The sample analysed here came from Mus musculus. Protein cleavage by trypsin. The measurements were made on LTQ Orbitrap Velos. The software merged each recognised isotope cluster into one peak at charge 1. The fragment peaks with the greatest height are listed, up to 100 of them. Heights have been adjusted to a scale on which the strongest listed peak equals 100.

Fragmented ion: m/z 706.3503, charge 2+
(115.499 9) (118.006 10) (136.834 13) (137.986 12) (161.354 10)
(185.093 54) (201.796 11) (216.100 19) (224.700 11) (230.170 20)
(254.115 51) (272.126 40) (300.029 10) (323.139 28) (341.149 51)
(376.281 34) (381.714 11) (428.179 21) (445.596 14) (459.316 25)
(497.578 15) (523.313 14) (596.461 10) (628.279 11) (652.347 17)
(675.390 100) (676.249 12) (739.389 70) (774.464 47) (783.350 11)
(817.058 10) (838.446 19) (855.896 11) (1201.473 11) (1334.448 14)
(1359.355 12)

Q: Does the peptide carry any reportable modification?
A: Yes. Present: acetylation on the N-terminus, oxidation on M10 and a TMT 6/10/11-plex tag on K11.

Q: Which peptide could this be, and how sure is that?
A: (+42.01)-AASSSQVSEM(+15.99)K(+229.16)
Estimated confidence: confident, 99%

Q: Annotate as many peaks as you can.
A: 185.093 (b2), 216.100 (internal SQ), 230.170 (tag ion), 254.115 (b3-H2O), 272.126 (b3), 341.149 (b4-H2O), 376.281 (y1), 428.179 (b5-H2O), 459.316 (y2-CH4SO), 523.313 (y2), 652.347 (y3), 675.390 (y4-CH4SO), 739.389 (y4), 774.464 (y5-CH4SO), 838.446 (y5)

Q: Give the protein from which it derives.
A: Proline-rich transmembrane protein 2 (Prrt2, E9PUL5), residues 2 to 12.